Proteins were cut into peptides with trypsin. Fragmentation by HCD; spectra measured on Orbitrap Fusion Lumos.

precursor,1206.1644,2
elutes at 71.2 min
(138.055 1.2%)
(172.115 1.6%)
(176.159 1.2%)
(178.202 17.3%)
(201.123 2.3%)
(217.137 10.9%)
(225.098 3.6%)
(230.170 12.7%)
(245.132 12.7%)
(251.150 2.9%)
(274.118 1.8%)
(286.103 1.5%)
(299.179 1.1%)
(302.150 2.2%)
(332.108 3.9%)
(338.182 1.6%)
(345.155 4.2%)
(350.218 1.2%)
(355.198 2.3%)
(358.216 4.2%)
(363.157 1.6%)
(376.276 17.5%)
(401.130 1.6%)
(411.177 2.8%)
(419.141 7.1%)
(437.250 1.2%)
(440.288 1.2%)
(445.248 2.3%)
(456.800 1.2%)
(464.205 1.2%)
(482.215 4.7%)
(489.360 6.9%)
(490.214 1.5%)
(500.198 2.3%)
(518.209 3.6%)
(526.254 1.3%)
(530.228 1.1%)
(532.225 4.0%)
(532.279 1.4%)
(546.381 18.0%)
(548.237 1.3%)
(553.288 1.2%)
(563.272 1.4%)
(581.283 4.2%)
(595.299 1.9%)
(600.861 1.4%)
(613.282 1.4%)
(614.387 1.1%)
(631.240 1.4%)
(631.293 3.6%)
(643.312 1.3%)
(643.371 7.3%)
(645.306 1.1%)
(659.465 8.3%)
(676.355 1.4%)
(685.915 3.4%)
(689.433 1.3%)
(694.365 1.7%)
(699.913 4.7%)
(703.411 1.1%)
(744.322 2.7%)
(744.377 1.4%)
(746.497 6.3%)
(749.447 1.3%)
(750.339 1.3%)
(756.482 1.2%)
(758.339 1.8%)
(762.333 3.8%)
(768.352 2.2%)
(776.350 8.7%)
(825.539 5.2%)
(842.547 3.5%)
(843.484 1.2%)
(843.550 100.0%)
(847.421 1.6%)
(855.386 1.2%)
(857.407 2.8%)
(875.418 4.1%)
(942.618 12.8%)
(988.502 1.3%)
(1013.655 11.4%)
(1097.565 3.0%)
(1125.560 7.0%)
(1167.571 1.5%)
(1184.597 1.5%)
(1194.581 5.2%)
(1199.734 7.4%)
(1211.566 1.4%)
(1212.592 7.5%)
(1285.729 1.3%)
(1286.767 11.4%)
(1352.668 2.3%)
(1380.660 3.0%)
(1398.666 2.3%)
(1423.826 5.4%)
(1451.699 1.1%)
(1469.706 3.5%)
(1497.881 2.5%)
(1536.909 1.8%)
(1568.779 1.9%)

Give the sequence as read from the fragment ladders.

Precursor m/z 1206.1644 at 2+ works out to 2410.314 Da neutral mass.

y series, read from the C-terminus, starting from water plus a proton (19.018):
y1 376.276: +357.258 = K(+229.16)
y2 489.360: +113.084 = L/I
y3 546.381: +57.021 = G
y4 659.465: +113.084 = L/I
y5 746.497: +87.032 = S
y6 843.550: +97.053 = P
y7 942.618: +99.068 = V
y8 1013.655: +71.037 = A
y9 1199.734: +186.079 = W
y10 1286.767: +87.033 = S
y11 1423.826: +137.059 = H
y12 1536.909: +113.083 = L/I
Step from the final y ion to the whole peptide (MH+): 874.41 = unidentified residues

The b series is read from the N-terminus and starts from a proton (1.007):
b2 245.132: +244.125 = possibly F + P, or L/I + M (order not shown)
b3 358.216: +113.084 = L/I
b4 445.248: +87.032 = S
b5 532.279: +87.031 = S
b7 776.350: +244.071 = possibly D + E, or M(+15.99) + P (order not shown)
b8 875.418: +99.068 = V
b9 988.502: +113.084 = L/I
b10 1125.560: +137.058 = H
b11 1212.592: +87.032 = S
b12 1398.666: +186.074 = W
b13 1469.706: +71.040 = A
b14 1568.779: +99.073 = V

The steps fix [gap 244.125]LSS[gap 244.071]VLHSWAVPSLGLK[+229.1629], where a mass stands for residues that they leave open. Mass does not tell L from I, so L stands for either.

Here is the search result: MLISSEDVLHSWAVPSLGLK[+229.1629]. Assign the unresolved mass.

ML accounts for the 244.125 gap (calc. 244.125).
ED accounts for the 244.071 gap (calc. 244.070).
Peptide mass: 2410.313 Da (calculated).

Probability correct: 0.99
Ions assigned: internal IS 201.12, a2 217.14, internal HS 225.10, intact tag 230.17, b2 245.13, internal LH 251.15, internal SW 274.12, internal SED 332.11, internal LHS 338.18, internal SWA 345.16, internal VLH 350.22, internal AVPS 355.20, b3 358.22, y1 376.28, internal HSW 411.18, internal SSED 419.14, internal VLHS 437.25, b4 445.25, internal HSWA 482.22, y2 489.36, b5 532.28, y3 546.38, b6-H2O 643.31, y4 659.47, y11-H2O²⁺ 703.41, y5 746.50, b7-H2O 758.34, b7 776.35, y6-H2O 825.54, y6 843.55, a8 847.42, b8-H2O 857.41, b8 875.42, y7 942.62, b9 988.50, y8 1013.66, a10 1097.57, b10 1125.56, a11 1184.60, b11-H2O 1194.58, y9 1199.73, b11 1212.59, y10 1286.77, b12-H2O 1380.66, b12 1398.67, y11 1423.83, b13-H2O 1451.70, b13 1469.71, y12 1536.91, b14 1568.78